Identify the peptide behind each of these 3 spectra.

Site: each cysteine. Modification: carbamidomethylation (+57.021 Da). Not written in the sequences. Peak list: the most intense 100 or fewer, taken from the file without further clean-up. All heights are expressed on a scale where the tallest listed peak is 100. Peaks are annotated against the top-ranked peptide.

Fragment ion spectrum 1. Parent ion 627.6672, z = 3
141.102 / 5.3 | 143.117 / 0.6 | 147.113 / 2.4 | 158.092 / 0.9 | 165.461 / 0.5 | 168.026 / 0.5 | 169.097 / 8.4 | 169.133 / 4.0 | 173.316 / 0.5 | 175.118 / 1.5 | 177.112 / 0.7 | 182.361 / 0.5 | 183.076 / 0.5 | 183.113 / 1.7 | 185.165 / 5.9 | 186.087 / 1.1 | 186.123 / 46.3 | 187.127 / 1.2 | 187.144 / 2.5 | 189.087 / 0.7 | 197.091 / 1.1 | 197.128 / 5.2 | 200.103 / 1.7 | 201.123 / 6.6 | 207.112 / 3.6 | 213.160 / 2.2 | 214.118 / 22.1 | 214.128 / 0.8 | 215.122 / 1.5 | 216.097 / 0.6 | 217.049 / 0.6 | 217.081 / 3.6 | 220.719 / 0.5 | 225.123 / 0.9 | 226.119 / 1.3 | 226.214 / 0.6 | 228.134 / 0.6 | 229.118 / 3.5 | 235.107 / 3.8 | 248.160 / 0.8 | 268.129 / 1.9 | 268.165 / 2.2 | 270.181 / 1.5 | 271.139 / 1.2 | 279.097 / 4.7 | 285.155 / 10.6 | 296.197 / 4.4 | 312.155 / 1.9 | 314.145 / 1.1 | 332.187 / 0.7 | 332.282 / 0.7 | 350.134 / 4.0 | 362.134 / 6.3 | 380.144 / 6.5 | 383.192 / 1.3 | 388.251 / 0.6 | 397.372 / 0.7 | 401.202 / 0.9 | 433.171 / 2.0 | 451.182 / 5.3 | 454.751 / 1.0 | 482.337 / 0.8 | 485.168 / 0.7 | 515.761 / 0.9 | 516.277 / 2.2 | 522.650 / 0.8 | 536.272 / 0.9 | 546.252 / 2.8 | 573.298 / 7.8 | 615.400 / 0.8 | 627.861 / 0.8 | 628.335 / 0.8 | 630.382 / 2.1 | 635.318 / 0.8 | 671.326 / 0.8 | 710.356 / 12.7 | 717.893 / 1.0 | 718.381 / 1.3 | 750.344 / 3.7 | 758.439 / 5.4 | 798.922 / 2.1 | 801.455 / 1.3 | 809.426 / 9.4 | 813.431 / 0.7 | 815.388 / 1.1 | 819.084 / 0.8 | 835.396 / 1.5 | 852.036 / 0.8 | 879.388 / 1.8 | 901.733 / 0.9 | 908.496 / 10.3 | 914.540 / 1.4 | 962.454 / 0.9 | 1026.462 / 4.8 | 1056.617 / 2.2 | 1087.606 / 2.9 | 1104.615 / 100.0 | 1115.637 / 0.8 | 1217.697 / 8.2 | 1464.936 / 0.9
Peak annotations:
147.11 y1
248.16 y2
516.28 y5
573.30 y6
710.36 y7
809.43 y8
908.50 y9
454.75 y9^2+
1104.62 y11
1217.70 y12
798.92 y15^2+
214.12 b2
285.16 b3
197.09 b2-NH3
268.13 b3-NH3
186.12 a2
169.13 PV-CO internal
189.09 DT-CO internal
197.13 PV internal
207.11 AY-CO internal
217.08 DT internal
235.11 AY internal
279.10 YD internal
296.20 PVV internal
350.13 AYD internal
362.13 YDT-H2O internal
380.14 YDT internal
451.18 AYDT internal
187.13 a2 M+1
215.12 b2 M+1
Top hit: NVAYDTLPVVVHGNGPTK 99%

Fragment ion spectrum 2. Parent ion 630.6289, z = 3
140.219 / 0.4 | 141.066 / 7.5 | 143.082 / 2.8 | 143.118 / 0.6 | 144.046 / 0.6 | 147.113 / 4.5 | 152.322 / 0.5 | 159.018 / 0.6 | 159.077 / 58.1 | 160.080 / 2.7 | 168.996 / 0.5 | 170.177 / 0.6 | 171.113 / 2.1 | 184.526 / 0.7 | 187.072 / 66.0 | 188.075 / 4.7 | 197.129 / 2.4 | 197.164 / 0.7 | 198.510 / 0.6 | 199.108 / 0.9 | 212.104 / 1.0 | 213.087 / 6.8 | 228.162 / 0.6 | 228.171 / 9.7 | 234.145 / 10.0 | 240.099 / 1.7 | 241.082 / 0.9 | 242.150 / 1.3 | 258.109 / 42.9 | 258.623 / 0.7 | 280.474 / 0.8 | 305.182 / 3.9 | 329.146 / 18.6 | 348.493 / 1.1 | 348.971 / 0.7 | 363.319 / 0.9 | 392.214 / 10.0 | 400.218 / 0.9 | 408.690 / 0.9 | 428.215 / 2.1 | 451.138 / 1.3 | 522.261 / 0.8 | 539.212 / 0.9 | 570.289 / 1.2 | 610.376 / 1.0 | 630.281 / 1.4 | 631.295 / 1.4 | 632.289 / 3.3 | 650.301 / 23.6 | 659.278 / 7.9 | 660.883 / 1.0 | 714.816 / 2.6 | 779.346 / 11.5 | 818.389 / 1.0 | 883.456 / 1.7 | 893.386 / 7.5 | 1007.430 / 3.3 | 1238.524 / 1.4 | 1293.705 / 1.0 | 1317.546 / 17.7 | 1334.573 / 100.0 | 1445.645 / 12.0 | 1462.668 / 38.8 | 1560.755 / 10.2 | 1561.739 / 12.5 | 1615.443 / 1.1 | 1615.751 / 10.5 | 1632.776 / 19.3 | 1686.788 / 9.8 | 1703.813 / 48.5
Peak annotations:
147.11 y1
234.15 y2
305.18 y3
392.21 y4
650.30 y6
779.35 y7
893.39 y8
1007.43 y9
1334.57 y12
1462.67 y13
1561.74 y14
1632.78 y15
1703.81 y16
187.07 b2
258.11 b3
329.15 b4
428.22 b5
883.46 b9
632.29 y6-H2O
1317.55 y12-NH3
659.28 y12-NH3^2+
1445.65 y13-NH3
1615.75 y15-NH3
1686.79 y16-NH3
240.10 b3-H2O
159.08 a2
400.22 a5
143.08 AA internal
143.12 AV-CO internal
171.11 AV internal
199.11 PT internal
228.17 VK internal
242.15 AAV internal
160.08 a2 M+1
188.08 b2 M+1
Top hit: DAAAVKPTENNEEESASK 99%

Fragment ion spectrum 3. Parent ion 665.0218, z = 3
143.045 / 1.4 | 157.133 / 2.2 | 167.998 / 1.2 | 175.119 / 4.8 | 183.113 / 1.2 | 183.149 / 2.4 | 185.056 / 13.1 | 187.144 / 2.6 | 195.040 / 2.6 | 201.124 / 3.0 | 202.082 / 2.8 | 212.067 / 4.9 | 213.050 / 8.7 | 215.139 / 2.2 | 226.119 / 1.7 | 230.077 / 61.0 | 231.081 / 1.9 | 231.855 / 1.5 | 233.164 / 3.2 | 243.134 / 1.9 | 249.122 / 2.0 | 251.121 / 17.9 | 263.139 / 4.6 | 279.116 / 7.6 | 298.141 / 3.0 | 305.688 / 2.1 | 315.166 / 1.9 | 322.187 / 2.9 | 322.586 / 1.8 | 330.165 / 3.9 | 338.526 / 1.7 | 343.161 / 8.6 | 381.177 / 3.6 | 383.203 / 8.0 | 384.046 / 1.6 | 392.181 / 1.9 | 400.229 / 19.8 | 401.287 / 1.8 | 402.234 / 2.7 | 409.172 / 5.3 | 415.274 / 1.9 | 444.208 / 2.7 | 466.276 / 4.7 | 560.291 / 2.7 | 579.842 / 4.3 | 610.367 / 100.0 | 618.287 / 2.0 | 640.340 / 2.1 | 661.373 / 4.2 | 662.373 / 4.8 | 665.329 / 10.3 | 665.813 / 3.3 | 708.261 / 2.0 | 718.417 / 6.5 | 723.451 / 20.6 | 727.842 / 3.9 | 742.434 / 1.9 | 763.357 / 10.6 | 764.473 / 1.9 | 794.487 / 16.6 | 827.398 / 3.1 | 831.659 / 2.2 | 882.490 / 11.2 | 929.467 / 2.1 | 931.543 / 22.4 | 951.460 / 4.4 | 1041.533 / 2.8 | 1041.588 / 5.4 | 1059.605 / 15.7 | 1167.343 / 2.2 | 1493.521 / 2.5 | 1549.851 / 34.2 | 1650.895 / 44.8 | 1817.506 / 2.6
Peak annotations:
175.12 y1
400.23 y3
610.37 y5
305.69 y5^2+
723.45 y6
794.49 y7
931.54 y8
466.28 y8^2+
1059.61 y9
579.84 y10^2+
661.37 y11^2+
1549.85 y13
1650.90 y14
882.49 y15^2+
230.08 b2
343.16 b3
444.21 b4
383.20 y3-NH3
212.07 b2-H2O
213.05 b2-NH3
202.08 a2
315.17 a3
187.14 LT-CO internal
215.14 LT internal
226.12 PQ internal
263.14 YV internal
322.19 HAI internal
330.17 LTD internal
392.18 DLY internal
231.08 b2 M+1
Top hit: DNLTDLYVQHAIPLPQR 99%

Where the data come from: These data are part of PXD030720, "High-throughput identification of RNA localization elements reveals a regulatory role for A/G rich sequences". Taxonomy: Mus musculus. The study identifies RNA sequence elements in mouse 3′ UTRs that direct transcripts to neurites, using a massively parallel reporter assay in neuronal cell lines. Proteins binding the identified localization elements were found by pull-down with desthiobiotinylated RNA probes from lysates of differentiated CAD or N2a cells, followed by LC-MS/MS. Protein digestion was performed with trypsin. Instrument: Q Exactive HF. The software merged each recognised isotope cluster into one peak at charge 1.